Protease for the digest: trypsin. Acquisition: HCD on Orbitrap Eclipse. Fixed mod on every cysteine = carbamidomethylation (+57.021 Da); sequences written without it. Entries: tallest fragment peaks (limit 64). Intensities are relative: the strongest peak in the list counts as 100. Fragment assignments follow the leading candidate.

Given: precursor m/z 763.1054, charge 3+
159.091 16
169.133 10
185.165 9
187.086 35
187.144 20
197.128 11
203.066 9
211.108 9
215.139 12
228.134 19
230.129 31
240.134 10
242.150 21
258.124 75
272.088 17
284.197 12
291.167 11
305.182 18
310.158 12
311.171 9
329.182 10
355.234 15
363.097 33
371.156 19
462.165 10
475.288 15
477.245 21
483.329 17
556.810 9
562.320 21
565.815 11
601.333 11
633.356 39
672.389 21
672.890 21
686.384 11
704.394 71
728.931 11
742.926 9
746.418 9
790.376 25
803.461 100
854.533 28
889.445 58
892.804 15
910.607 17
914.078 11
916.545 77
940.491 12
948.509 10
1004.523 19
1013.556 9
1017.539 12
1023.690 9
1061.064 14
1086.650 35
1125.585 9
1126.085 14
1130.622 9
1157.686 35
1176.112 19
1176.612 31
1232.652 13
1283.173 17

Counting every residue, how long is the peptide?
Its length is 23 residues.

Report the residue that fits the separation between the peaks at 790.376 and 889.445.
For a gap of 99.069, the match is valine (V), with residue mass 99.068.

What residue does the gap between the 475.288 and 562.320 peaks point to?
Spacing 87.032 -> serine (S), residue mass 87.032.

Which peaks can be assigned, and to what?
b2 203.066
int(IAG) 242.150
int(GII) 284.197
y3 305.182
int(VAAS) 329.182
int(IAGI) 355.234
b3 363.097
b4 462.165
y5 475.288
b10-H2O 2+ 556.810
y6 562.320
b10 2+ 565.815
b11 2+ 601.333
y7 633.356
b13 2+ 686.384
y8 704.394
b14 2+ 742.926
b7 790.376
y9 803.461
b8 889.445
y10 916.545
b9 1017.539
y12 1086.650
b10 1130.622
y13 1157.686

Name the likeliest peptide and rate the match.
{"SDCVSKLVKIAGIIVAASGISAK": "confident, 99%"}
Further peaks fit a co-eluting peptide: AWVQTLTELQAYIRQYHTTGLVWSGK [z=4] - b2 258.124, y3 291.167, y4 477.245, y7 746.418, y9 948.509